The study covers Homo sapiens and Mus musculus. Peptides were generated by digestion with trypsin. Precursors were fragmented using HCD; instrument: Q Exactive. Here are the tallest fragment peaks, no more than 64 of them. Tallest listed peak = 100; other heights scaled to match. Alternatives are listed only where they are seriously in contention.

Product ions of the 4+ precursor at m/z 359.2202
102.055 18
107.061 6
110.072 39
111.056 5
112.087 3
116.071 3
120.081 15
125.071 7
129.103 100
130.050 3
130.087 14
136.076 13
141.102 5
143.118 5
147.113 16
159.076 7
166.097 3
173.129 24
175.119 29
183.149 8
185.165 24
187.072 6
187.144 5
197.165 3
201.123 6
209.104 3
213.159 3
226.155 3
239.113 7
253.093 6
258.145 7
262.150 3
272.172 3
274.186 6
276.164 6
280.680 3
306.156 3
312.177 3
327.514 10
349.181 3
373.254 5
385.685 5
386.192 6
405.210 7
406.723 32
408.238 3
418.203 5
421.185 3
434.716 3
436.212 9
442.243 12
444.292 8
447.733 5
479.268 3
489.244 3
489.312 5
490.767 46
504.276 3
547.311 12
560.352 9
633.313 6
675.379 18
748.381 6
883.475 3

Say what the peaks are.
- y1 +R, 175.119
- y2 +V, 274.186
- y4 +SK, 489.312
- y5 +A, 560.352
- y5^2+, 280.680
- y6 +D, 675.379
- y7^2+ +H, 406.723
- y8 +A, 883.475
- y8^2+, 442.243
- y9^2+ +P, 490.767
- y9^3+, 327.514
- y10^2+ +L, 547.311
- internal PAH, 306.156
- internal PAHD, 421.185
- immonium H, 110.072
- immonium R-NH3, 112.087

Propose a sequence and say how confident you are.
IKVLPAHDASKVR
P(correct): 98%